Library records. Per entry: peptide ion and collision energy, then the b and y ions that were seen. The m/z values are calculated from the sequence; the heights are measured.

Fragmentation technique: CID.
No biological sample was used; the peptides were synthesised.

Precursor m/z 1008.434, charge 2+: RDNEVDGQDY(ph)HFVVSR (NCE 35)
361.219[3] y3
386.178[2] b3
460.288[3] y4
515.221[7] b4
607.356[3] y5
614.289[7] b5
615.769[1] y9++
729.316[96] b6
744.415[3] y6
778.794[2] b12++
786.338[4] b7
828.328[3] b13++
872.870[1] y14++
877.862[2] b14++
914.396[4] b8
921.378[2] b15++
930.383[3] y15++
987.445[30] y7
1029.423[29] b9
1102.472[4] y8
1272.453[4] b10
1287.552[100] y10
1402.579[6] y11
1409.512[2] b11
1501.647[4] y12
1556.580[3] b12
1630.690[1] y13
1655.649[3] b13
1744.733[8] y14
1754.717[4] b14

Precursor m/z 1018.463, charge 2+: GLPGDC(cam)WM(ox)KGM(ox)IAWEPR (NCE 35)
401.214[3] y3
587.294[6] y4
658.331[13] y5
771.415[6] y6
798.860[19] y12++
918.450[3] y7
933.359[100] b8
975.472[26] y8
989.952[10] y16++
1061.454[3] b9
1103.567[6] y9
1250.602[3] y10
1378.595[6] b12
1449.632[3] b13
1635.712[6] b14
1764.754[13] b15

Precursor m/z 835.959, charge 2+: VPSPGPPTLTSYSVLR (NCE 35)
284.160[1] b3
438.235[1] b5
474.303[2] y4
617.346[69] y11++
637.367[4] y5
645.856[6] y12++
694.383[100] y13++
724.399[5] y6
737.899[30] y14++
786.425[16] y15++
825.446[8] y7
938.531[4] y8
1039.578[2] y9
1136.631[11] y10
1233.684[13] y11
1290.705[8] y12
1387.758[10] y13
1474.790[9] y14

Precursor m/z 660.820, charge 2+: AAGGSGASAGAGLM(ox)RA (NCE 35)
246.156[1] y2
257.124[2] b4
344.156[5] b5
381.700[1] y8++
393.191[1] y3
401.178[5] b6
425.216[1] y9++
460.735[2] y10++
472.215[12] b7
489.245[2] y11++
506.276[3] y4
532.761[7] y12++
559.247[10] b8
561.272[11] y13++
563.297[7] y5
589.783[73] y14++
616.296[100] b15++
625.301[18] y15++
630.284[31] b9
634.334[37] y6
687.306[6] b10
691.356[91] y7
758.343[2] b11
762.393[46] y8
815.364[1] b12
849.425[90] y9
920.462[17] y10
977.483[33] y11
1064.515[9] y12
1121.537[2] y13
1178.558[4] y14

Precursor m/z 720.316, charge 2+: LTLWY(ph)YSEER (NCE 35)
215.139[1] b2
304.162[6] y2
433.204[7] y3
514.302[8] b4
520.236[9] y4
556.708[19] y7++
613.250[100] y8++
663.774[8] y9++
683.299[28] y5
757.332[11] b5
920.395[5] b6
926.329[52] y6
1007.427[3] b7
1112.408[47] y7
1136.470[4] b8
1225.493[13] y8
1265.513[3] b9
1326.540[1] y9

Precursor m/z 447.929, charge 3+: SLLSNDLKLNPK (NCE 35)
201.123[51] b2
314.207[7] b3
356.739[14] y6++
471.293[7] y4
515.282[93] b5
571.332[100] y10++
627.874[5] y11++
630.309[2] b6

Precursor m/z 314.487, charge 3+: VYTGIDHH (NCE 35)
147.071[1] y2++
156.077[3] y1
204.585[2] y3++
263.139[16] b2
289.638[4] y5++
293.136[3] y2
340.162[100] y6++
408.163[10] y3
421.208[77] b4
521.247[3] y4
578.268[5] y5

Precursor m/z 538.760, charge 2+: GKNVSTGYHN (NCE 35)
186.124[26] b2
270.120[8] y2
300.167[9] b3
399.235[37] b4
404.203[2] b8++
433.183[3] y3
446.201[3] y8++
472.733[100] b9++
486.267[49] b5
490.204[25] y4
510.249[5] y9++
587.315[6] b6
591.252[20] y5
644.336[12] b7
678.284[94] y6
777.353[38] y7
807.400[8] b8
891.396[88] y8
944.458[8] b9

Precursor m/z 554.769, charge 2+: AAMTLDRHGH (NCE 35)
156.077[2] y1
213.098[11] y2
274.122[26] b3
350.157[12] y3
367.688[4] y6++
375.170[8] b4
418.212[48] y7++
448.724[5] b8++
477.235[19] b9++
483.732[63] y8++
488.254[8] b5
506.258[48] y4
519.251[17] y9++
603.281[13] b6
621.285[35] y5
734.369[26] y6
759.382[16] b7
835.417[100] y7
896.441[26] b8
953.462[53] b9
966.457[8] y8